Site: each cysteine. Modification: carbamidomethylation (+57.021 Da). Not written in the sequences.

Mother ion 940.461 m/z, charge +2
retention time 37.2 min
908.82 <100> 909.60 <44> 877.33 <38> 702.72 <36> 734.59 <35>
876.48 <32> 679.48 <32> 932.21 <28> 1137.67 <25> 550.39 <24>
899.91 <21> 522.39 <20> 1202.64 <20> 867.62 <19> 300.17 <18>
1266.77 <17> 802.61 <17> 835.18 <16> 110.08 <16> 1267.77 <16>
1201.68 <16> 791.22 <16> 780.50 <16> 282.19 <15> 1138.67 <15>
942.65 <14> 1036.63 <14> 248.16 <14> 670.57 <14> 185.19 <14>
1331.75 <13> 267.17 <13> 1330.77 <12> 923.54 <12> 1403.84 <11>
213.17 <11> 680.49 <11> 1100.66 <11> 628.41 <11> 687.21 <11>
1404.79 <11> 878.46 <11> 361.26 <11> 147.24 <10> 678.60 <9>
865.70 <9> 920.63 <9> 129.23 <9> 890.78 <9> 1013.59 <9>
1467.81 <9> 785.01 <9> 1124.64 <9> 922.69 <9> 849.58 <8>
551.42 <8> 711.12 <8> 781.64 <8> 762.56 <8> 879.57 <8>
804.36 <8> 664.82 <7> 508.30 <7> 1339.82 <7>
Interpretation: VLSLHETSAGEM(ox)TM(ox)LTK
Estimated confidence: very high
Modifications: oxidation on M12 and oxidation on M14
Bonds covered: 13 of 16
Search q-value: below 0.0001
From protein: Signal peptidase complex catalytic subunit SEC11 (TGME49_280740, A0A125YQA1)
Species: Toxoplasma gondii
Order not shown by the fragments: V1-L2, G10-E11, M12-T13
Ion assignments:
ion	m/z
imm. H	110.08
y1-H2O+	129.23
y1+	147.24
a2+	185.19
b2+	213.17
y2+	248.16
b3-H2O+	282.19
b3+	300.17
y3+	361.26
y4+	508.30
a5+	522.39
b5+	550.39
b5+ isotope	551.42
b6+	679.48
b6+ isotope	680.49
y13++	734.59
b7-H2O+	762.56
b7+	780.50
b7+ isotope	781.64
y14++	791.22
b8-H2O+	849.58
b8+ or b16++	867.62
b9-H2O+	920.63
y8+	942.65
y9+	1013.59
y10+	1100.66
b11+	1124.64
y11+	1201.68
y12+	1330.77
y12+ isotope	1331.75
y13+	1467.81

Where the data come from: Sample from Toxoplasma gondii. Digestion enzyme: trypsin. Tandem mass spectra were obtained on Orbitrap Eclipse. Fragment tolerance: 0.5 m/z.